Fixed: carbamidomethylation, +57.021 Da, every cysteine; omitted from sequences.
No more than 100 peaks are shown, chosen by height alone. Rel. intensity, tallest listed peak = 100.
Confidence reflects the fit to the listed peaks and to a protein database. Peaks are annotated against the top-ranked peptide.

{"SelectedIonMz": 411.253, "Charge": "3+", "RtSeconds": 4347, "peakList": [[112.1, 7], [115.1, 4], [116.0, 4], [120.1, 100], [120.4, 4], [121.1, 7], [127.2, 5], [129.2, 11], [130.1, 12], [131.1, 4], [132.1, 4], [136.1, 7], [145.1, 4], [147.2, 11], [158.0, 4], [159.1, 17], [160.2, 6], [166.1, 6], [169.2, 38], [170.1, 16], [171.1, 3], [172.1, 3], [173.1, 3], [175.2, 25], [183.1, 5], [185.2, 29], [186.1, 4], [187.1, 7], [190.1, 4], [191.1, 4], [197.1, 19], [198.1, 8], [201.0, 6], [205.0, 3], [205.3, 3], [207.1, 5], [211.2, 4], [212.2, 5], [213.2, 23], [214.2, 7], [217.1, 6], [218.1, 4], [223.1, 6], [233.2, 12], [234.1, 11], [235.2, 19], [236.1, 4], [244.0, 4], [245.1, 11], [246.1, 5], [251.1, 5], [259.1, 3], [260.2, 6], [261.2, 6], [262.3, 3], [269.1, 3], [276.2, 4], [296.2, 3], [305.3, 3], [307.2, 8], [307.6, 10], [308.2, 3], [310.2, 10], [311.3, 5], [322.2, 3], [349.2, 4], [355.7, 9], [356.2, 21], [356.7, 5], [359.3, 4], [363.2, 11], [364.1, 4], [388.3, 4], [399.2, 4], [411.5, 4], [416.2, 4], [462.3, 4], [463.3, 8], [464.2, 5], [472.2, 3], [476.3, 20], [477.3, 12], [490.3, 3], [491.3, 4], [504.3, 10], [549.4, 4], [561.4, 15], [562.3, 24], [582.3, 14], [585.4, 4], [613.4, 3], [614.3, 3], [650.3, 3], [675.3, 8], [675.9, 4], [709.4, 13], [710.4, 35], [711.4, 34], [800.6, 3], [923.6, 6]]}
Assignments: 175.2 is y1 +R; 276.2 is y2 +T; 363.2 is y3 +S; 476.3 is y4 +I; 613.4 is y5 +H; 307.6 is y5^2+; 710.4 is y6 +P; 356.2 is y6^2+; 211.2 is b2 +LP; 504.3 is b5-18; 310.2 is b3 or b6^2+
Potential peptides:
#1 LPVLVPHISTR | confident
Mods: none; Explained intensity: 17%; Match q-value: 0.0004; From protein: Protein kinase domain-containing protein (AB1Y20_016196, A0AB34IFN7); Position in protein: 385-395; Protein's organism: Prymnesium parvum; Residues the ladder does not order: L1-P2, V3-V5

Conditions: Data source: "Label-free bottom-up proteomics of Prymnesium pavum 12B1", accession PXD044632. The sample material stems from Prymnesium parvum. Sample details: strain: 12B1; material: lyophilized cell pellet; extract: tryptic peptides (urea/SDS lysate). The protease used was trypsin. Recorded with HCD fragmentation (instrument: Orbitrap Fusion). Fragment tolerance: 0.5 m/z.